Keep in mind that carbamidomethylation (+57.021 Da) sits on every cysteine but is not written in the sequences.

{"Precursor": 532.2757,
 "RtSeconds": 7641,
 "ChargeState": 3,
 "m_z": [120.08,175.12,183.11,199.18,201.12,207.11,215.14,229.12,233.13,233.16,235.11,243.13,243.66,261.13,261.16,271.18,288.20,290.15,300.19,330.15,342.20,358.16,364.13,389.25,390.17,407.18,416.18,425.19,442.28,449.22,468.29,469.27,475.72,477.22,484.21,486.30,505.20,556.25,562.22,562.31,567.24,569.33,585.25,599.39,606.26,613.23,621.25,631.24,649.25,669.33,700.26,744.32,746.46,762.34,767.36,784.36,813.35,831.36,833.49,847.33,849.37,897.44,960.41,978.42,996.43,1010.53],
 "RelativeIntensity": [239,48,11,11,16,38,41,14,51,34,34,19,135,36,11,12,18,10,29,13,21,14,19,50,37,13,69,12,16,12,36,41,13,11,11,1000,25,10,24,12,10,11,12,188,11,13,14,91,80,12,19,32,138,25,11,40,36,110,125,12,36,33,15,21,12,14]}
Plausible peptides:
* M[Oxidation]IEN[Deamidated]GSLSFLPTLR | confident
Modified residues: oxidation on M1 and deamidation on N4
Calculated monoisotopic mass: 1593.8072 Da
Error: -1.2 ppm
Intensity explained: 85%
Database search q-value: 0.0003
Organism: Homo sapiens
Fragment ions: 120.08 = imm(F); 175.12 = y1; 183.11 = int. SL-H2O; 201.12 = int. SL; 207.11 = int. SF-CO; 215.14 = int. TL; 233.13 = a2; 233.16 = int. FL-CO; 235.11 = int. SF; 243.13 = int. IE; 243.66 = y4(2+); 261.13 = b2; 261.16 = int. FL; 271.18 = y2-NH3; 288.20 = y2; 300.19 = y5(2+); 358.16 = int. IEN[Deamidated]; 389.25 = y3; 390.17 = b3; 468.29 = y4-H2O; 469.27 = y4-NH3; 486.30 = y4; 505.20 = b4; 562.22 = b5; 585.25 = b6-CH4SO; 599.39 = y5; 621.25 = a6; 631.24 = b6-H2O; 649.25 = b6; 744.32 = b7-H2O; 746.46 = y6; 762.34 = b7; 831.36 = b8-H2O; 833.49 = y7; 849.37 = b8; 978.42 = b9-H2O; 996.43 = b9

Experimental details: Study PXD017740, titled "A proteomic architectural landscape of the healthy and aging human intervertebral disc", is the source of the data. The specimen is from Homo sapiens. Conditions of this sample: material: intervertebral disc; extract: 4M guanidine hydrochloride extract, tryptic peptides; fraction: high pH reversed-phase fraction 2. Proteins were cut into peptides with trypsin. Mass spectrometer: Orbitrap Fusion Lumos. Fragmentation method: HCD.